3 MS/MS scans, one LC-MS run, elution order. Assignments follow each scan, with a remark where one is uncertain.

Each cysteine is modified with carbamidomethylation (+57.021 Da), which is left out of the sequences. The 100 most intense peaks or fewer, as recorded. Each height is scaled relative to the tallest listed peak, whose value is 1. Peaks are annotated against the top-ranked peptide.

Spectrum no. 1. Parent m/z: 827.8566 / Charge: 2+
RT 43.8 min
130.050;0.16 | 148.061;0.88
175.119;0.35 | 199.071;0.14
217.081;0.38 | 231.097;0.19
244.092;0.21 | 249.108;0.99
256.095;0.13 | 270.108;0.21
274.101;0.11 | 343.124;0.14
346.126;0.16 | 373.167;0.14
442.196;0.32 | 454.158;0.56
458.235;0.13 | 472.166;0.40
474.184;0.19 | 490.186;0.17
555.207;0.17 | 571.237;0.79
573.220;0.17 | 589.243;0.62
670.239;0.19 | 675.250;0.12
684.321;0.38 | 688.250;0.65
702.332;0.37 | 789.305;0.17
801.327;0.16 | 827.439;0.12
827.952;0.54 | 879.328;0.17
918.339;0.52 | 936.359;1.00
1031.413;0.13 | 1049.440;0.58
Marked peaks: -
Shortlist: no peptide assigned

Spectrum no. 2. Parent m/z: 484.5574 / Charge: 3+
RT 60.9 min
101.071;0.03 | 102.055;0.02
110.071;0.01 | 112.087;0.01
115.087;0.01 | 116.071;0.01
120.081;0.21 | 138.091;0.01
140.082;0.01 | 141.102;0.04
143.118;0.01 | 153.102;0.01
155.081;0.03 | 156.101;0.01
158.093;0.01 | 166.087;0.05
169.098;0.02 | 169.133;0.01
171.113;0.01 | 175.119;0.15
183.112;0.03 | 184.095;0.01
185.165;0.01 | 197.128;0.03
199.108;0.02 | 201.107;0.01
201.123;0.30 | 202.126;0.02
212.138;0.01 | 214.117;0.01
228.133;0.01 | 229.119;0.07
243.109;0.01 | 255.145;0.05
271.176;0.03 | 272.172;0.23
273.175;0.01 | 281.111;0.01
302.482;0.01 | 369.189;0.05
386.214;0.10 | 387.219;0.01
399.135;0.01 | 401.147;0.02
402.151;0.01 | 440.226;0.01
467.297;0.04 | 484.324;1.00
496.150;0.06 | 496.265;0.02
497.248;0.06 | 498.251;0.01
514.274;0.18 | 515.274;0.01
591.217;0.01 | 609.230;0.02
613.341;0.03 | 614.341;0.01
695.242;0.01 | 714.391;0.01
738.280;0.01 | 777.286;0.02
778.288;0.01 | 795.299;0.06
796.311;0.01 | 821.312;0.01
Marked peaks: -
Shortlist: no peptide assigned

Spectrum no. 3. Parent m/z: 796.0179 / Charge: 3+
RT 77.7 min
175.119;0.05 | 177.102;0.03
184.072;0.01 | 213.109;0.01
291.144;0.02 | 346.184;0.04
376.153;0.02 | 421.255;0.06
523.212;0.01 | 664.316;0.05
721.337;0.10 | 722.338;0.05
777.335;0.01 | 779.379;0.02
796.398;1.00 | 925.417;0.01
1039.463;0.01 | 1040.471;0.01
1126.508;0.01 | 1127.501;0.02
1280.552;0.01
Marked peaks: -
Shortlist: unknown

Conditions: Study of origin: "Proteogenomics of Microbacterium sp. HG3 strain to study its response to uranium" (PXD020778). Organism(s): Microbacterium sp. Recorded for this sample: strain: HG3. Cleavage enzyme: trypsin. Instrument for these spectra: Q Exactive HF.